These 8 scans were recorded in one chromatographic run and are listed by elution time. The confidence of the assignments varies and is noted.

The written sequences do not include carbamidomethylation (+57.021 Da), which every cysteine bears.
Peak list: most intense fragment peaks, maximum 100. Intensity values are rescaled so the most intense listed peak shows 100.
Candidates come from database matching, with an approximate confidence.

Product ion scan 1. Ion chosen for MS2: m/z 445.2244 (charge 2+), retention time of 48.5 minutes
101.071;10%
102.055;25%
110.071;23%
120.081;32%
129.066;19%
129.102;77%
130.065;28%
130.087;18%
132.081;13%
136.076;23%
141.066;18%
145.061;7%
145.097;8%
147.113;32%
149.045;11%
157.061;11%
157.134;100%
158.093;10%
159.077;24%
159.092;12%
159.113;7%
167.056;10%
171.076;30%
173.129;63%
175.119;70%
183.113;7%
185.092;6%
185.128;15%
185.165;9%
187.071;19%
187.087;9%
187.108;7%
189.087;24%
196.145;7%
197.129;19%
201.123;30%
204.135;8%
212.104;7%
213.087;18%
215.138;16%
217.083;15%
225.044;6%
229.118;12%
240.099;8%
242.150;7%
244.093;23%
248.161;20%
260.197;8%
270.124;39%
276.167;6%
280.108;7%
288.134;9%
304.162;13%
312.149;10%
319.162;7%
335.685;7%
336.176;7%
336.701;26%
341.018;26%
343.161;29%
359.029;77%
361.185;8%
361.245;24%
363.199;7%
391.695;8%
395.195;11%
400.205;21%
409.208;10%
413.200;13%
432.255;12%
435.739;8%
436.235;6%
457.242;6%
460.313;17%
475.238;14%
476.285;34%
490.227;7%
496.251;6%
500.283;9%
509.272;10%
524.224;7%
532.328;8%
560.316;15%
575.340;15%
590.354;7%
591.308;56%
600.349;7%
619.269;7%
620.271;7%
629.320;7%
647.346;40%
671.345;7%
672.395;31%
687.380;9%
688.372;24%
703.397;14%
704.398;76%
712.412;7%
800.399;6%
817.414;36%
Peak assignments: none made
Ranked matches: no reliable match

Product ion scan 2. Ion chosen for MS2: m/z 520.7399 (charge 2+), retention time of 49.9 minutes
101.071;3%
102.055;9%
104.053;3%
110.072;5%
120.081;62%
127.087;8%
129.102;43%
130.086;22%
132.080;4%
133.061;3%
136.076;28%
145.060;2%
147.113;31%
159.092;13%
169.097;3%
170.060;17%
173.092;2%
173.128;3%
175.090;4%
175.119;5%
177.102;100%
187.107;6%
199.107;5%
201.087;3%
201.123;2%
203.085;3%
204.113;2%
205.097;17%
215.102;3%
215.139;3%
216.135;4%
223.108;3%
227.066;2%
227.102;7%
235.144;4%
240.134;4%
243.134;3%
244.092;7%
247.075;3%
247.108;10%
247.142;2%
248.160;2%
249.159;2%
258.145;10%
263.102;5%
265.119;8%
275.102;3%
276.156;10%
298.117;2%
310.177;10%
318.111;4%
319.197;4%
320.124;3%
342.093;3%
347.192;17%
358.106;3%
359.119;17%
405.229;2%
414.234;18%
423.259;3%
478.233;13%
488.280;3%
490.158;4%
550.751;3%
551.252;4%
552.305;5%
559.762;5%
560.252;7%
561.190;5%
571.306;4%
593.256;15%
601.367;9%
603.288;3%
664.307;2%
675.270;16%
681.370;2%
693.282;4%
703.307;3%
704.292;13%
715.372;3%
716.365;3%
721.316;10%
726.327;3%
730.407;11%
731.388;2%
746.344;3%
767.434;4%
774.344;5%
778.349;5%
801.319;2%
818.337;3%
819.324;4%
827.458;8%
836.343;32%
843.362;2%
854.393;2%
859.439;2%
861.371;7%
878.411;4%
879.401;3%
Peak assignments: 129.102 -> y(1)-H2O, 147.113 -> y(1), 136.076 -> imm. Y, 130.086 -> y(1)-NH3, 159.092 -> imm. W, 102.055 -> imm. E, 319.197 -> y(3), 726.327 -> y(6), 101.071 -> imm. Q, 854.393 -> y(7), 248.160 -> y(2), 298.117 -> b(2)-NH3
Ranked matches:
1. WQEYDATK: 75%

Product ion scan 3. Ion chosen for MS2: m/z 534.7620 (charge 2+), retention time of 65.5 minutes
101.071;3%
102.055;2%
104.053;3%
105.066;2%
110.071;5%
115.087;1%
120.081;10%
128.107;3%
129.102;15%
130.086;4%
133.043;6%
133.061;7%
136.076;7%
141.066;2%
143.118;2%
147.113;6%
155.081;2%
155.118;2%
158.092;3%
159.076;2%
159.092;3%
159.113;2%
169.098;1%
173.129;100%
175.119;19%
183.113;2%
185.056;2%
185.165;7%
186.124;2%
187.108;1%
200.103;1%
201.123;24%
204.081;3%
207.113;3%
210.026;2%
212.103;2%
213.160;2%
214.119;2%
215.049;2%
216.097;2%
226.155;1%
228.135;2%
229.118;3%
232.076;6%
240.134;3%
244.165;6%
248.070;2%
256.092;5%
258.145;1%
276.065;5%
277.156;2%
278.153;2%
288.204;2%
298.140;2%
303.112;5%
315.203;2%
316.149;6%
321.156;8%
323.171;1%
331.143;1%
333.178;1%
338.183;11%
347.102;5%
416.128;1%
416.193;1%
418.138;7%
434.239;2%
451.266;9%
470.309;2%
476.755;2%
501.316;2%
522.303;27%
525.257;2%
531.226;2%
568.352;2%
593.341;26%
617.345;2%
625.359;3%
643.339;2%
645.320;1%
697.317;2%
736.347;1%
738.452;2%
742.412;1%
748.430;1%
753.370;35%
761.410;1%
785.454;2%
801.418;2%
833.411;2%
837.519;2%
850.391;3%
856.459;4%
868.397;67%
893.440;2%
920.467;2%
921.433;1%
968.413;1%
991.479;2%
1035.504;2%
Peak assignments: 173.129 -> a(2), 868.397 -> y(7), 753.370 -> y(6), 522.303 -> y(4), 593.341 -> y(5), 201.123 -> b(2), 175.119 -> y(1), 338.183 -> y(2), 451.266 -> y(3), 321.156 -> y(2)-NH3, 418.138 -> int(DCAA), 136.076 -> imm. Y, 316.149 -> b(3), 232.076 -> int(CA), 133.043 -> imm. C(cam), 347.102 -> int(DCA), 303.112 -> int(CAA), 276.065 -> int(DC), 229.118 -> int(LD), 204.081 -> int(CA-CO), 850.391 -> y(7)-H2O, 158.092 -> y(1)-NH3, 434.239 -> y(3)-NH3, 183.113 -> b(2)-H2O, 248.070 -> int(DC-CO), 298.140 -> b(3)-H2O, 277.156 -> int(IY), 736.347 -> y(6)-NH3, 416.193 -> int(CAAI)
Ranked matches:
1. SLDCAAIYR: 99%
Theoretical neutral mass: 1067.5070 Da; Error: +2.3 ppm; From protein: NADP-dependent oxidoreductase domain-containing protein (DPMN_014309, A0A9D4S3C2); Protein positions: 46-54

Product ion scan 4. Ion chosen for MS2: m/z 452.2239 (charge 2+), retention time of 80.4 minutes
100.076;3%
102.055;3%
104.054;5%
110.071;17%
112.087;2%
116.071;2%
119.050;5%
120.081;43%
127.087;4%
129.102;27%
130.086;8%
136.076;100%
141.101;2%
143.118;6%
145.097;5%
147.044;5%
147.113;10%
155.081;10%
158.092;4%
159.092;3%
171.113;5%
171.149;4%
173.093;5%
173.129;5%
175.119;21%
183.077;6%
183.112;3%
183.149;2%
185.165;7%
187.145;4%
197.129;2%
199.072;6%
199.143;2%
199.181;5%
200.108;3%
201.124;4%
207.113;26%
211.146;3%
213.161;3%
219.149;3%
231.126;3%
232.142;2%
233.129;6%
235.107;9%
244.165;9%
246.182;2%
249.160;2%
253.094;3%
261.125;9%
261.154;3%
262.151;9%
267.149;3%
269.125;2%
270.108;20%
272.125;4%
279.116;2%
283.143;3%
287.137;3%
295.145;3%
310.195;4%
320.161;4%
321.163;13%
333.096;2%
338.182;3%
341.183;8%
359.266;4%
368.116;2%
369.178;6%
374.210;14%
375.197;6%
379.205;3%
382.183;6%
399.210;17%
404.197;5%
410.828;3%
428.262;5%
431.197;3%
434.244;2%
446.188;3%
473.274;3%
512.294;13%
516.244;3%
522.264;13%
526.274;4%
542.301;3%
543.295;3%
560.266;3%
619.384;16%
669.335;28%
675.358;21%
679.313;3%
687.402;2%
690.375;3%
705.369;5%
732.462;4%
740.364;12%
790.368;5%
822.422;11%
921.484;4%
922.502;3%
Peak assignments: 136.076 -> imm. Y, 120.081 -> imm. F, 669.335 -> y(5), 207.113 -> a(2), 175.119 -> y(1), 522.264 -> y(4), 740.364 -> y(6), 235.107 -> b(2), 382.183 -> b(3), 375.197 -> y(3), 158.092 -> y(1)-NH3, 102.055 -> imm. E, 287.137 -> y(2)-NH3, 112.087 -> imm. R-NH3
Ranked matches:
1. YAFFAER: 75%

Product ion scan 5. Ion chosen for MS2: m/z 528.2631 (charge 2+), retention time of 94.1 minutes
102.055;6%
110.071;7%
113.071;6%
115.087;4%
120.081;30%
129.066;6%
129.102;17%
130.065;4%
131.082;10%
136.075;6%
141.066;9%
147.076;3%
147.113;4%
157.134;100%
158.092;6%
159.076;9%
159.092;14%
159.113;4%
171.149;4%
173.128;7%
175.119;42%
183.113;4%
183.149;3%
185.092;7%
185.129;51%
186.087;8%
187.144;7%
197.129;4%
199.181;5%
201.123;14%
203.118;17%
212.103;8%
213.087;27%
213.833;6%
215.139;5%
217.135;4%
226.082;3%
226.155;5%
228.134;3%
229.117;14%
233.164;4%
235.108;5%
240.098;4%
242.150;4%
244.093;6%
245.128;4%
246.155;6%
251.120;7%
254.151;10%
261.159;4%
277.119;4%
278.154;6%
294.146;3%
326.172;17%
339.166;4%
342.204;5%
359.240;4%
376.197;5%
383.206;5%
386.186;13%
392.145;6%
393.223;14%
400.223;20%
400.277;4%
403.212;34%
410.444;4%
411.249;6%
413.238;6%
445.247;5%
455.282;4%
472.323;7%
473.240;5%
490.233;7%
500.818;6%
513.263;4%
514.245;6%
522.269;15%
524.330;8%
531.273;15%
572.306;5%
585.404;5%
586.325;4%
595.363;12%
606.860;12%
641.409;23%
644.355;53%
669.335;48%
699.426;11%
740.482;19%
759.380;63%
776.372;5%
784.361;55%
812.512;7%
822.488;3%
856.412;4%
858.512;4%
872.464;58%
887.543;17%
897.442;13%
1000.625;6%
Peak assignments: 784.361 -> y(6), 669.335 -> y(5), 175.119 -> y(1), 120.081 -> imm. F, 522.269 -> y(4), 393.223 -> y(3), 897.442 -> y(7), 254.151 -> b(3)-H2O, 131.082 -> a(2), 159.076 -> b(2), 141.066 -> b(2)-H2O, 392.145 -> int(DFE), 158.092 -> y(1)-NH3, 246.155 -> y(2), 102.055 -> imm. E, 376.197 -> y(3)-NH3
Ranked matches:
1. GTIDFEFAR: 98%
Theoretical neutral mass: 1054.5084 Da; Error: +3.1 ppm; From protein: CD109 antigen (DPMN_173336, A0A9D4E4W8); Protein positions: 323-331
Likely also present: ALLDIQPMR/2 at m/z 528.80, with 185.129 -> b(2), 403.212 -> y(3), 413.238 -> b(4), 531.273 -> y(4), 644.355 -> y(5), 759.380 -> y(6), 872.464 -> y(7)

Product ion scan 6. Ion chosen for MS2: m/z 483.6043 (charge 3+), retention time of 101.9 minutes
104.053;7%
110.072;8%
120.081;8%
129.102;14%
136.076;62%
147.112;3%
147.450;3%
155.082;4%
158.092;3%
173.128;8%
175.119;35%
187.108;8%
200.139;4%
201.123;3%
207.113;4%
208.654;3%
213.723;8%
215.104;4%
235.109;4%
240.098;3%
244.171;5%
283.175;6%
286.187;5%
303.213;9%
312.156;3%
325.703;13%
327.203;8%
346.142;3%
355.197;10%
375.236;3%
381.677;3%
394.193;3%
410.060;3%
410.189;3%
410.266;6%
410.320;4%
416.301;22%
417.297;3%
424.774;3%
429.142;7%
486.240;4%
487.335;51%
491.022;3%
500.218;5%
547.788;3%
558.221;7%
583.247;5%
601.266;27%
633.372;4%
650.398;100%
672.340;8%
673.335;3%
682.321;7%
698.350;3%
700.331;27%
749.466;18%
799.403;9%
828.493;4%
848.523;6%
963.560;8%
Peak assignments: none made
Ranked matches: no confident match

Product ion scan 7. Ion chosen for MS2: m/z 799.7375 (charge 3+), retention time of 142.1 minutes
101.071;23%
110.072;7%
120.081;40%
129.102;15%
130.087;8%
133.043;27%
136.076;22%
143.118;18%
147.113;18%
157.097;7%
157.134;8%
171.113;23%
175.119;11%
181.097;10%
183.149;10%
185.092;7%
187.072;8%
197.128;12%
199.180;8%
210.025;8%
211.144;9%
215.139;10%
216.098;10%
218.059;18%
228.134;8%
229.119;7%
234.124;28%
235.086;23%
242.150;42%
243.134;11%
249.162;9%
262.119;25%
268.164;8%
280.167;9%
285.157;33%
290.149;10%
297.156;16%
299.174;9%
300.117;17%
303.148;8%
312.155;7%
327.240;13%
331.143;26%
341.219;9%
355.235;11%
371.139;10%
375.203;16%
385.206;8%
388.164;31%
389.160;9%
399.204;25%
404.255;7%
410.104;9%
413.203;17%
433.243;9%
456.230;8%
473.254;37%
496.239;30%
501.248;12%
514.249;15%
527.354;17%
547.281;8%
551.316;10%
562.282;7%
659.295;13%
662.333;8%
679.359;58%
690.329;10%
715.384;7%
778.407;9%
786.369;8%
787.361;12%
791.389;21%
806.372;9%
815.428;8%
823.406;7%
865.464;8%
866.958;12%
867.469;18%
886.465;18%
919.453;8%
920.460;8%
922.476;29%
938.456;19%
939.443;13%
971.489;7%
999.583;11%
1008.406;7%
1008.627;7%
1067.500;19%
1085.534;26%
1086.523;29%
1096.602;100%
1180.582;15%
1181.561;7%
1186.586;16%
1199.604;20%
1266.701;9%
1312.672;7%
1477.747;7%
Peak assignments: none made
Ranked matches: unassigned

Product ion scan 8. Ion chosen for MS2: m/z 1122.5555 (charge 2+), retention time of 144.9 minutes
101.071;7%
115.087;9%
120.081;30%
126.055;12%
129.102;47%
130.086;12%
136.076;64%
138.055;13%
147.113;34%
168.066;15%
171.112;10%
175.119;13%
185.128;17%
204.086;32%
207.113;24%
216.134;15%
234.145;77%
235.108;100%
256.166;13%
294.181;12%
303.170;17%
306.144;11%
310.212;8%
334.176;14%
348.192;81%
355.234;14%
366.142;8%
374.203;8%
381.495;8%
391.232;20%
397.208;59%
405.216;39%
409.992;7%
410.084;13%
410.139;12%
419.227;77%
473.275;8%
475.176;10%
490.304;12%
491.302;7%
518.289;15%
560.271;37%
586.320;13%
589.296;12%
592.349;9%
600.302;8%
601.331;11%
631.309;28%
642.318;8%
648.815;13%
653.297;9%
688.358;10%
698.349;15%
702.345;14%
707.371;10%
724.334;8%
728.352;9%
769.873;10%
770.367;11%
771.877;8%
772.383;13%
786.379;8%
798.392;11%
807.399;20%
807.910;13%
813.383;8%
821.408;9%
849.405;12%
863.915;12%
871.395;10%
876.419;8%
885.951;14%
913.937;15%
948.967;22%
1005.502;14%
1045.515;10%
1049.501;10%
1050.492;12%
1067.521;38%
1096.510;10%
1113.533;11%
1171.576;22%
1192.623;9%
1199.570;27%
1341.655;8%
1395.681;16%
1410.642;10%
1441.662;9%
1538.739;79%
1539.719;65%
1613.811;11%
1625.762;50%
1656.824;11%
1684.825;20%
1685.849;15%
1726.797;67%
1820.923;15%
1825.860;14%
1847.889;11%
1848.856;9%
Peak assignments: none made
Ranked matches: unidentified

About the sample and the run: The analysed material came from Dreissena rostriformis bugensis. Digestive gland lysed in urea/thiourea/CHAPS buffer, sonicated, reduced, alkylated and trypsin-digested in solution; nano-LC on PepMap C18 (50 cm) with 170 min gradient; Q Exactive HF-X data-dependent acquisition, top 15. Experimental condition: material: digestive gland. Proteolysis was carried out with trypsin. Which instrument? Q Exactive HF-X.